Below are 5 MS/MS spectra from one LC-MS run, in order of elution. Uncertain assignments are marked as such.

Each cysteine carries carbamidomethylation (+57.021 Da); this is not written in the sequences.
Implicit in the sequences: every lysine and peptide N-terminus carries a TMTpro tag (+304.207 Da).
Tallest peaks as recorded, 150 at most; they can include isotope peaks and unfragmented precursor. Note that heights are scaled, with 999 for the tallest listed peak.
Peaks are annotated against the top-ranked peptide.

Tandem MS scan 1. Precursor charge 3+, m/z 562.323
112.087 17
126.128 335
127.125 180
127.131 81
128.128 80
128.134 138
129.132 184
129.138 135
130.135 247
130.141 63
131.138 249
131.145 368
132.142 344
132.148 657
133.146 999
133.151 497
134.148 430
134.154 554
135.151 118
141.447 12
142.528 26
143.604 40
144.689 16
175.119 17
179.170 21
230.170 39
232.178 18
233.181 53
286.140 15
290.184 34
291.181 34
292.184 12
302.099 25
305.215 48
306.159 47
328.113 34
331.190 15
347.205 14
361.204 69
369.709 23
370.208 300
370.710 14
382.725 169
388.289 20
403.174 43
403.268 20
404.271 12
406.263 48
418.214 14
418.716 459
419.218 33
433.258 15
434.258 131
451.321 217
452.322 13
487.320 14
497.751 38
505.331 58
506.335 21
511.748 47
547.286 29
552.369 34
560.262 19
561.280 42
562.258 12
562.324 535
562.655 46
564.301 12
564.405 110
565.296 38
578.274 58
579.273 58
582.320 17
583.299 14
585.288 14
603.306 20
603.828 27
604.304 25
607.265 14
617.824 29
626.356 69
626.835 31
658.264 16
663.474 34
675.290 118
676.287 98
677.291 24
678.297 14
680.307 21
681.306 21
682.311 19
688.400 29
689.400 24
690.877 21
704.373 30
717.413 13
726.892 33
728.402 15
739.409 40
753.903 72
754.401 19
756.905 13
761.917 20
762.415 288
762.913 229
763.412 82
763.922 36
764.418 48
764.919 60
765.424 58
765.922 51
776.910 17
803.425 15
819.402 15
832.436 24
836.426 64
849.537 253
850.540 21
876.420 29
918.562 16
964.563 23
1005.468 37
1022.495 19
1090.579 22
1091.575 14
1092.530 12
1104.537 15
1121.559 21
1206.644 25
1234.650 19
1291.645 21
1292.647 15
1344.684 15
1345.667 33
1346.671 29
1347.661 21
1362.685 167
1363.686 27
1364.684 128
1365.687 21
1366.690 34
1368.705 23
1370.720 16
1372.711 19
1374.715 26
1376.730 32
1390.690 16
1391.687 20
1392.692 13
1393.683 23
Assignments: none
Matches: unassigned
Precursor neutral mass: 1683.947 Da

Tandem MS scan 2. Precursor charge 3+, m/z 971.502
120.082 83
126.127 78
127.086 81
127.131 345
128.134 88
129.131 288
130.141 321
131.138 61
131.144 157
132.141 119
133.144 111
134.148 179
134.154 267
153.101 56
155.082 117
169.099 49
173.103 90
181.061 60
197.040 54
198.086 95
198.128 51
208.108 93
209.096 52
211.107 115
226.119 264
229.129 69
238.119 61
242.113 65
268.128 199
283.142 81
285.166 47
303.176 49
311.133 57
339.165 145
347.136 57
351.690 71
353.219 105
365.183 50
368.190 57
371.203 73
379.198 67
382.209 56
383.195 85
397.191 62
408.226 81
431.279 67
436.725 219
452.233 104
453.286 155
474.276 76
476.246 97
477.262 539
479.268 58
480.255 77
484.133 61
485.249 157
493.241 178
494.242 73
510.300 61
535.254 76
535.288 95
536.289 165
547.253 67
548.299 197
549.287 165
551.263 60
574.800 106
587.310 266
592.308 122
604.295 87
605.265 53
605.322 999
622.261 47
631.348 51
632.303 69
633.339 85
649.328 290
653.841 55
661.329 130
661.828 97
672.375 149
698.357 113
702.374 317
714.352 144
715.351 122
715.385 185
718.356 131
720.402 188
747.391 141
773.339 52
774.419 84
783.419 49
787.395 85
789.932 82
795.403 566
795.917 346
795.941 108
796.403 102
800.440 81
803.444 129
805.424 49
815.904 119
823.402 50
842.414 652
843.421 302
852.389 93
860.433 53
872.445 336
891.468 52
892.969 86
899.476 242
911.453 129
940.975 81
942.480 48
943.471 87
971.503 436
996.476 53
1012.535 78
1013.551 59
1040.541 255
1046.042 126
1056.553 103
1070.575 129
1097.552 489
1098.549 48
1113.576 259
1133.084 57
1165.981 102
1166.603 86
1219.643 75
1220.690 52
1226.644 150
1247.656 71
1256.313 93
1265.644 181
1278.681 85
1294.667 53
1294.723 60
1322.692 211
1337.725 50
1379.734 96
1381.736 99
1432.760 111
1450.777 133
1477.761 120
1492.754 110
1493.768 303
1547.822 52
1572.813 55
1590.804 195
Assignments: none
Matches: unassigned
Precursor neutral mass: 2911.484 Da

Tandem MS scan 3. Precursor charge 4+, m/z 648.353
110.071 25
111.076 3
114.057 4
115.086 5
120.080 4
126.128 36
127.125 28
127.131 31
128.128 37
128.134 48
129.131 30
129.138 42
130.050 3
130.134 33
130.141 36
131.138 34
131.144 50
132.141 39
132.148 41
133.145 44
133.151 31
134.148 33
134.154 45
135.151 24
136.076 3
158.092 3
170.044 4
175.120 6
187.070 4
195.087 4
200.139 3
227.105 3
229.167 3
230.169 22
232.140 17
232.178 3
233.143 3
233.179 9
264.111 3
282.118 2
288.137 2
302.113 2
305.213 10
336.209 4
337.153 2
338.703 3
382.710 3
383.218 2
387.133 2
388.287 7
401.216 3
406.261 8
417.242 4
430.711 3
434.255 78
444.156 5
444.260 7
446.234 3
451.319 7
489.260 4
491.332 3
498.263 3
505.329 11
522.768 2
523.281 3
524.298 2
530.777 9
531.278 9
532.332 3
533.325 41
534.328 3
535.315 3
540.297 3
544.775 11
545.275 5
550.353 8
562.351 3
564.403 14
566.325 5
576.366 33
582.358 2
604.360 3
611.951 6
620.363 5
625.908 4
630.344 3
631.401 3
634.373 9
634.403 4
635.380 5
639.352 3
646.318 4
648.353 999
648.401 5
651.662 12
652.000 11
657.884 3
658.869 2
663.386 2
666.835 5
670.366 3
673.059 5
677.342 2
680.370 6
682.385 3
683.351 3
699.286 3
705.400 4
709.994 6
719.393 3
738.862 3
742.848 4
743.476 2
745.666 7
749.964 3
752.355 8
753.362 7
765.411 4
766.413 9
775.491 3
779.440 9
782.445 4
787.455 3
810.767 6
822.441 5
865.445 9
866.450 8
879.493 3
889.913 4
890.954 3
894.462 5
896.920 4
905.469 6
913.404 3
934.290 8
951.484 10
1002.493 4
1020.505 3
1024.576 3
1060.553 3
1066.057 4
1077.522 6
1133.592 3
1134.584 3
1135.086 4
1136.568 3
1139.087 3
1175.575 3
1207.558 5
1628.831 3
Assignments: none
Matches: not identified
Precursor neutral mass: 2589.383 Da

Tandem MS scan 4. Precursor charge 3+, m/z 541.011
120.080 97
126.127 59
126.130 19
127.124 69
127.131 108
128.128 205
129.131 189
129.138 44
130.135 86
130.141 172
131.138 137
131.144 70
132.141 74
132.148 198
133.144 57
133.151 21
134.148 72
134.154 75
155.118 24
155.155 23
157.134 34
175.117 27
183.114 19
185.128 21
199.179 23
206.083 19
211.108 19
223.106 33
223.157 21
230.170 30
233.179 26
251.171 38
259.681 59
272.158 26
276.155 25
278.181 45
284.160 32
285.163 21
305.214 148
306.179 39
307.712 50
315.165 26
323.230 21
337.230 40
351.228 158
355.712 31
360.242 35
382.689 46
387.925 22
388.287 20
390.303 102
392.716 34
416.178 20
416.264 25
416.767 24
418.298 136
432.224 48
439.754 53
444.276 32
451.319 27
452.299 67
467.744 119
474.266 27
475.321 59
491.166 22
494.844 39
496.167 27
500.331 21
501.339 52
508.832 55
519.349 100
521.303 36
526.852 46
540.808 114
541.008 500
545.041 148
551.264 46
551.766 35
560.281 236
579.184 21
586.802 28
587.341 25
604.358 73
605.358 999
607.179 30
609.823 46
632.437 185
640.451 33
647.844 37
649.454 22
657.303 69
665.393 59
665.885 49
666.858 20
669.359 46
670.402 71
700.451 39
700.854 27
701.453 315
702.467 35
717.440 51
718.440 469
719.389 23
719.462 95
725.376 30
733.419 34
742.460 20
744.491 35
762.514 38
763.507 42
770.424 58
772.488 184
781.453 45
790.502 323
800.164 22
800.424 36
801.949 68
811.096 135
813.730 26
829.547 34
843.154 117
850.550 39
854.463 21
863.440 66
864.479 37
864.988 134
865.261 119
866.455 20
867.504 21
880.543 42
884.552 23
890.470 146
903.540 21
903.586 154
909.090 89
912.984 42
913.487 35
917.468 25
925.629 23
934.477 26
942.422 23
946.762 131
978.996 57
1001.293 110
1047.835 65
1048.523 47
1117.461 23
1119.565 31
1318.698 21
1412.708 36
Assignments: none
Matches: none found
Precursor neutral mass: 1620.011 Da

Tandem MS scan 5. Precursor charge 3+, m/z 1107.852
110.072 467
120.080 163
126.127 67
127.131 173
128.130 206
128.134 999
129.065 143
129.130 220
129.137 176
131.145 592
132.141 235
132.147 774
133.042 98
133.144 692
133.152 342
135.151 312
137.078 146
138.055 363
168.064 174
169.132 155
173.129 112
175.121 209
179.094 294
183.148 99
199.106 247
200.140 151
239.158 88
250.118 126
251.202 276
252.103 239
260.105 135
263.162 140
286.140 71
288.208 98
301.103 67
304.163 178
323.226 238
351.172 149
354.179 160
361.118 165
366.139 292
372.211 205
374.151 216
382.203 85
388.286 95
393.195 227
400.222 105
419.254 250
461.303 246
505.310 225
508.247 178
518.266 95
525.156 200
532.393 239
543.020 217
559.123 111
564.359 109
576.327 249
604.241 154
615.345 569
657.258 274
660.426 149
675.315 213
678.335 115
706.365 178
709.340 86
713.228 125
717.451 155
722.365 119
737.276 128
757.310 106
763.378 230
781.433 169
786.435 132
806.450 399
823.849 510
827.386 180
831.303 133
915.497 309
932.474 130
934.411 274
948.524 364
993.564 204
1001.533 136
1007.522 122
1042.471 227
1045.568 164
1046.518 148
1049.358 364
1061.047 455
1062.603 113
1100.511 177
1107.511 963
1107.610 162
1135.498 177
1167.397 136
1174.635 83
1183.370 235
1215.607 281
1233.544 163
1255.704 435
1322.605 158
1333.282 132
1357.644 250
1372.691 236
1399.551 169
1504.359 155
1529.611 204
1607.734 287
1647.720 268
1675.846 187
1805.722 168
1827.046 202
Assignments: none
Matches: no confident match
Precursor neutral mass: 3320.534 Da

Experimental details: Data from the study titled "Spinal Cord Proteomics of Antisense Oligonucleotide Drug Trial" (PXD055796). The sample was taken from Homo sapiens. Post-mortem spinal cord tissue from C9orf72 ALS patients treated with the antisense oligonucleotide BIIB078, untreated C9orf72 ALS cases and controls was profiled by global proteomics to assess target engagement and proteome changes. Samples were TMT-multiplexed in two batches, each fractionated offline by high-pH reversed-phase chromatography. Urea lysis, LysC/trypsin digestion, HLB desalting, TMT labelling with a pooled internal standard per batch, high-pH reversed-phase offline fractionation, nano C18 180-min gradient, data-dependent HCD MS/MS on Orbitrap Astral. The sample: run type: fraction series; material: spinal cord tissue; extract: high-pH reversed-phase peptide fraction; fraction: 62. Digestion of the proteins employed trypsin. Spectra from Orbitrap Astral, fragmentation method HCD.